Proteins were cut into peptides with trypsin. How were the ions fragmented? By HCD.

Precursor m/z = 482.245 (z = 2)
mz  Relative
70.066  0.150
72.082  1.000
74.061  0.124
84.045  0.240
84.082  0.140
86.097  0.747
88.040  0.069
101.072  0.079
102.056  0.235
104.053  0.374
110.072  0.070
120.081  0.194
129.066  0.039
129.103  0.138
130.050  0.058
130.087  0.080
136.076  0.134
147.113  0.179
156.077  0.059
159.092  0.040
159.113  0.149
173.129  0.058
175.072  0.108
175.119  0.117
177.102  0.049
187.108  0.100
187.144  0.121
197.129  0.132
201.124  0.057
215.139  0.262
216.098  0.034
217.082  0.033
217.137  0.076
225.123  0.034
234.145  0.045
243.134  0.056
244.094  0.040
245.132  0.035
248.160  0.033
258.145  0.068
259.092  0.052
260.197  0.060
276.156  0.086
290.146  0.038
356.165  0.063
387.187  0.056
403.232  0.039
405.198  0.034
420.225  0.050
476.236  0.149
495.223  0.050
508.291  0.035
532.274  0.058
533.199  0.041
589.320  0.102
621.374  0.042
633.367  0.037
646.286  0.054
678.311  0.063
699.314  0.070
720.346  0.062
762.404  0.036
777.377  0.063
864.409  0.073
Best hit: VSVEEWSK (95%)
PTMs: none
Chemical formula: C43H66N10O15
Backbone bonds with an ion: 6 of 7
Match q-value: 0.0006
Residues the ladder does not order: none
Ion assignments: 72.082 -> imm(V), 84.045 -> imm(E-H2O), 102.056 -> imm(E), 147.113 -> y1, 159.113 -> a2, 84.082 -> imm(K-NH3), 129.103 -> y1-H2O, 187.108 -> b2, 130.087 -> y1-NH3, 864.409 -> y7, 678.311 -> y5, 777.377 -> y6, 420.225 -> y3, 234.145 -> y2, 159.092 -> imm(W)